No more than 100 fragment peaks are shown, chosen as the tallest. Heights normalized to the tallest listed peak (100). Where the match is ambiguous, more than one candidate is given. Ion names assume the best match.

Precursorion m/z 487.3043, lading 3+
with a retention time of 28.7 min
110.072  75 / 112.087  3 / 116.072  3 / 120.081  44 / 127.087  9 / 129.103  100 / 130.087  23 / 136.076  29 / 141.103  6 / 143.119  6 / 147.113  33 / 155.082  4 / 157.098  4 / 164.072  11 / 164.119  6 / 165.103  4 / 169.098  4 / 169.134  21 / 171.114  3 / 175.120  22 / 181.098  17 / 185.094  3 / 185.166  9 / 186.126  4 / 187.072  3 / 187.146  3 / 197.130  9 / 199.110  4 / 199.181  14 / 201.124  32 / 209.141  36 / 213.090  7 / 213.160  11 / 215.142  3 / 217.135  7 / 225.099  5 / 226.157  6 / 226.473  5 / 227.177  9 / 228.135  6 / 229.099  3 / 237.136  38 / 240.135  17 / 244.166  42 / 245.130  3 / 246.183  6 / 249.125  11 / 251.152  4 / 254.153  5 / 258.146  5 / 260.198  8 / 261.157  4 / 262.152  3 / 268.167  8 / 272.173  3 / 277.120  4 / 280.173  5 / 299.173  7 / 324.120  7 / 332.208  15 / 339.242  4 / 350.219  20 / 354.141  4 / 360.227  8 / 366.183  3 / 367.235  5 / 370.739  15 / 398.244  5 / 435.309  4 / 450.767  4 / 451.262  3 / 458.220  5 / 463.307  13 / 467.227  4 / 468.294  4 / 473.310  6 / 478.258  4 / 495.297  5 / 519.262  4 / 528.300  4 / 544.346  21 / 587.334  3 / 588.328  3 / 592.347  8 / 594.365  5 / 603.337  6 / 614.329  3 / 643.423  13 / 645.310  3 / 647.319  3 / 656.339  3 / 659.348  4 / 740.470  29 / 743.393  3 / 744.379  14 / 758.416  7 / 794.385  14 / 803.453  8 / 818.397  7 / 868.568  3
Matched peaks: Imm-H (110.07), y_1-H2O+ (129.10), y_1-NH3+ (130.09), y_1+ (147.11), a_2+ (209.14), b_2+ (237.14), y_2+ (246.18), internal-PVA (268.17), internal-ALN (299.17), b_3-H2O+ (332.21), b_3+ (350.22), y_3+ (360.23), y_7++ (370.74), internal-VALN (398.24), a_4+ (435.31), b_4+ (463.31), y_4+ (473.31), internal-PVALN (495.30), y_5+ (544.35), b_5+ (592.35), internal-PVALNV (594.37), y_6+ (643.42), y_7+ (740.47), y_8+ (868.57)
Proposed peptide: HVLLEKPVALNVK (prob. 0.99)
PTMs: none
Chemical formula: C68H118N18O17
Monoisotopic mass: 1458.8922 Da
Precursor error: -0.8 ppm
Share of listed intensity explained: 46%
Bond coverage: 11 of 12
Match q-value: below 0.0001
Precursor neutral mass: 1458.891 Da
Order taken from the database: H1-V2

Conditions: Digest: trypsin. Fragmentation: HCD.